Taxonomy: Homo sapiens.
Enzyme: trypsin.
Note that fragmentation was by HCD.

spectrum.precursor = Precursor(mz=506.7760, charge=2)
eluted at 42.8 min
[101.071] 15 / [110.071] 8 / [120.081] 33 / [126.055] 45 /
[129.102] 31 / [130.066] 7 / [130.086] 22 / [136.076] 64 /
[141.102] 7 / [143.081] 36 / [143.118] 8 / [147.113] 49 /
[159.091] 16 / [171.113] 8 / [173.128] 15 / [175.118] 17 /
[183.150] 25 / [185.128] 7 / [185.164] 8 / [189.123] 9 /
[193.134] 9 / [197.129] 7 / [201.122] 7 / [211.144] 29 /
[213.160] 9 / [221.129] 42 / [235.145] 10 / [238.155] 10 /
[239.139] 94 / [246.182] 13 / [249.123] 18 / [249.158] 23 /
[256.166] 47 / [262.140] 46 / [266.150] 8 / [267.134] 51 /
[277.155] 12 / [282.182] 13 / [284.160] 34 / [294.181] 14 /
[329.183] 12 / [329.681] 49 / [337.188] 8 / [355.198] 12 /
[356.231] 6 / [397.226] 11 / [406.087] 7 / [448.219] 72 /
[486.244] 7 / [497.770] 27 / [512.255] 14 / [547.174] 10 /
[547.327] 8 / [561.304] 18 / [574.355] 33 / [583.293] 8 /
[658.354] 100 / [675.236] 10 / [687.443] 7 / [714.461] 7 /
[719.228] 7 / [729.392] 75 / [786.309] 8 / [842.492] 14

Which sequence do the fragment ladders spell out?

The neutral mass calculated from the precursor m/z 506.7760 and charge 2+ is 1011.537 Da.

Beginning at water plus a proton (19.018), read the y ions from the C-terminus:
y1 147.113: +128.095 = K
y2 262.140: +115.027 = D
y3 448.219: +186.079 = W
y4 561.304: +113.085 = L/I
y5 658.354: +97.050 = P
y6 729.392: +71.038 = A
From the end of the y ladder to the whole peptide (MH+): 283.15 = a gap, not read here

Stepping through the b ions from the N-terminus, beginning from a proton (1.007):
b 284.160: +283.153 = a gap, not read here
b 355.198: +71.038 = A

Sequence with mass gaps: [283.153]APLWDK. I and L are not distinguished.

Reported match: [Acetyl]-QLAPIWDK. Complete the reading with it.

283.153 = [Acetyl]-QL (calculated 283.153)
Its calculated mass is 1011.539 Da, and the precursor gives 1011.537.

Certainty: almost certain
Explained peaks:
101.071: imm Q
129.102: y1-H2O
130.086: y1-NH3
143.081: a1
147.113: y1
159.091: imm W
183.150: int(PI-CO)
185.128: int(LA)
211.144: int(PI)
256.166: a2
262.140: y2
266.150: b2-H2O
267.134: b2-NH3
282.182: int(LAP)
284.160: b2
329.681: y5^2
337.188: b3-H2O
355.198: b3
397.226: int(PIW)
448.219: y3
497.770: prec-H2O^2
547.327: b5-H2O
561.304: y4
658.354: y5
729.392: y6